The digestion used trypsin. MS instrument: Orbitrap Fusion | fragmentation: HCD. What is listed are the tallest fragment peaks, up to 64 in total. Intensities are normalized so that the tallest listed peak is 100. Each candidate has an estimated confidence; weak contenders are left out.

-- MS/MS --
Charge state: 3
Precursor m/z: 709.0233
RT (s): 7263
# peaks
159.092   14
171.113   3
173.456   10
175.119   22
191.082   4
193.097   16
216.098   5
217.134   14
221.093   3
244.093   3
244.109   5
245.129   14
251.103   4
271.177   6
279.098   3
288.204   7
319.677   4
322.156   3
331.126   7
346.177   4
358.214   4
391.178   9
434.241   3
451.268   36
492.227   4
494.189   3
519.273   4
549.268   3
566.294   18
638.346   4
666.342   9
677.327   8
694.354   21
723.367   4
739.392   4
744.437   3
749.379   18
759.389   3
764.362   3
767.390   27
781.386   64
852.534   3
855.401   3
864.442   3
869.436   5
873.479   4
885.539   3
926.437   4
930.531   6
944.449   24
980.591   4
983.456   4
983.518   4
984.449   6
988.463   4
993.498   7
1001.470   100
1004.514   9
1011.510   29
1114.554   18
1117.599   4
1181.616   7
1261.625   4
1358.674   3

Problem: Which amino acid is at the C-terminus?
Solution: Arginine, i.e. R.

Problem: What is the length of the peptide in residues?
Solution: Its length is 17 residues.

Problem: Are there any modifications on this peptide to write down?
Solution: Nope.

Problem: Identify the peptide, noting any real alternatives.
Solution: {"KFGWFTPFIGYSQDYLR": "99%"}

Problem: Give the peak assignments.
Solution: 159.092: immonium W | 171.113: int(IG) | 175.119: y1 | 193.097: int(GY-CO) | 216.098: int(SQ) | 217.134: int(PF-CO) | 221.093: int(GY) | 244.093: int(QD) | 244.109: int(GW) | 245.129: int(PF) | 251.103: int(YS) | 271.177: y2-NH3 | 279.098: int(DY) | 288.204: y2 | 331.126: int(SQD) | 346.177: int(FTP) | 358.214: int(PFI) | 391.178: int(FGW) | 434.241: y3-NH3 | 451.268: y3 | 492.227: int(GWFT) | 494.189: int(YSQD) | 519.273: b4 | 549.268: y4-NH3 | 566.294: y4 | 638.346: a5 | 666.342: b5 | 677.327: y5-NH3 | 694.354: y5 | 739.392: a6 | 749.379: b6-H2O | 764.362: y6-NH3 | 767.390: b6 | 781.386: y6 | 864.442: b7 | 926.437: y7-H2O | 944.449: y7 | 983.456: y8-H2O | 983.518: a8 | 984.449: y8-NH3 | 993.498: b8-H2O | 1001.470: y8 | 1011.510: b8 | 1114.554: y9 | 1181.616: b10 | 1261.625: y10 | 1358.674: y11